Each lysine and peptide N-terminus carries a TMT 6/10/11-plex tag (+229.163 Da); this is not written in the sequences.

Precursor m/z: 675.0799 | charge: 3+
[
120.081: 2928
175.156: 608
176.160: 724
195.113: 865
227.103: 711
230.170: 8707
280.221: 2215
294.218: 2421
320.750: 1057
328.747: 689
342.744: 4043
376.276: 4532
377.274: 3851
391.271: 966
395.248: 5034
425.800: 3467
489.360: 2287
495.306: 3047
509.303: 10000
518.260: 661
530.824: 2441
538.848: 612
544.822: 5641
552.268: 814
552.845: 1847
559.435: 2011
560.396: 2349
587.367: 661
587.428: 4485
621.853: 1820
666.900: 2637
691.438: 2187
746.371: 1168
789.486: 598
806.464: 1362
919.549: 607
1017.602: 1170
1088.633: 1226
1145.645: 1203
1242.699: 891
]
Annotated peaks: 376.276 y1 +K, 489.360 y2 +I, 560.396 y3 +A, 691.438 y4 +M, 806.464 y5 +D, 919.549 y6 +L, 1145.645 y8 +PE, 1242.699 y9 +P, 621.853 y9++, 587.428 b1 +K, 294.218 b1++, 342.744 b2++ +P, 391.271 b3++ +P, 552.845 b6++ +PPE, 666.900 b8++ +LD, 559.435 a1, 518.260 int(PPPPE), 552.268 int(PPELD), 230.170 intact tag
Sequences that fit:
* KPPPPELDMAIK (almost certain, 99%)
Error: +1.1 ppm
Share of listed intensity explained: 48%
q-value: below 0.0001
Observed mass: 2022.218 Da

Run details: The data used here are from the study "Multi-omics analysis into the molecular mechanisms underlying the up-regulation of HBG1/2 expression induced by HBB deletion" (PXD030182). The sample is from Homo sapiens. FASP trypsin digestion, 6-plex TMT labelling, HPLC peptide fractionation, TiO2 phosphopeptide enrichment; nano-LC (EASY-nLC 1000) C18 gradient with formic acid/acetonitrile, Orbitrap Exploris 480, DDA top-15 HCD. The digesting enzyme was trypsin. Ion dissociation was performed by HCD.